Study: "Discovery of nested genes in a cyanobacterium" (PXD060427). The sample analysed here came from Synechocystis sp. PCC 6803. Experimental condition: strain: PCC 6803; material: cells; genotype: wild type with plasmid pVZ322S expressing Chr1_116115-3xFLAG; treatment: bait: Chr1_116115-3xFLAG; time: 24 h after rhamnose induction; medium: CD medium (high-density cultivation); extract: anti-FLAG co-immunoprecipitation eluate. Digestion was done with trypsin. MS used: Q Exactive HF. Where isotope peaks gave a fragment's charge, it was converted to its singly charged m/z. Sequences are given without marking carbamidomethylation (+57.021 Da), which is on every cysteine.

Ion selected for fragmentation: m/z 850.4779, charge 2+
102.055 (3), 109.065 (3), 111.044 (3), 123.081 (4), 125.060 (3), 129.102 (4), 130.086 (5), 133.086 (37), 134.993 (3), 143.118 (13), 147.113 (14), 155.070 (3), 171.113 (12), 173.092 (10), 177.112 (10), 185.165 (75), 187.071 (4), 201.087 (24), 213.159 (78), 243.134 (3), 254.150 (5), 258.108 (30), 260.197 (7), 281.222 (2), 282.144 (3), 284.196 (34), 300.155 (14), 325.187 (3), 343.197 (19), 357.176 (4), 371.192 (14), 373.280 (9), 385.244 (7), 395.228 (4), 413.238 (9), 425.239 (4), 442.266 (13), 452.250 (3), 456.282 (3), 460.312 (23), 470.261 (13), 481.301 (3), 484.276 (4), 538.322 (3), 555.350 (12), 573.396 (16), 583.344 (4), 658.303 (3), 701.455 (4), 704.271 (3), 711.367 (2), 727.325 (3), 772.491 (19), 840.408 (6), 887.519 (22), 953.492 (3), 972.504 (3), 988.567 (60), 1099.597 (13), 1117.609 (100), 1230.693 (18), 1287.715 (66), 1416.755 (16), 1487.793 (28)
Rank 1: LVAEGIETDAQLSLIK (confidence 99%)
PTMs: none
Chemical formula: C75H130N18O26
Theoretical neutral mass: 1698.9404 Da
Matched intensity: 86%
Protein match: Slr1102 protein (slr1102, P72746)
Location: 811-826
What each peak is: 147.11 = y1 | 260.20 = y2 | 373.28 = y3 | 460.31 = y4 | 573.40 = y5 | 701.46 = y6 | 772.49 = y7 | 887.52 = y8 | 988.57 = y9 | 1117.61 = y10 | 1230.69 = y11 | 1287.72 = y12 | 1416.76 = y13 | 1487.79 = y14 | 213.16 = b2 | 284.20 = b3 | 413.24 = b4 | 470.26 = b5 | 583.34 = b6 | 129.10 = y1-18 | 130.09 = y1-17 | 1099.60 = y10-18 | 395.23 = b4-18 | 452.25 = b5-18 | 185.17 = a2 | 385.24 = a4 | 442.27 = a5 | 555.35 = a6 | 143.12 = internal-VA-28 | 171.11 = internal-VA | 173.09 = internal-AE-28 | 187.07 = internal-EG | 201.09 = internal-AE | 243.13 = internal-IE | 258.11 = internal-AEG | 282.14 = internal-VAE-18 | 300.16 = internal-VAE | 357.18 = internal-VAEG | 371.19 = internal-AEGI | 102.06 = imm(E)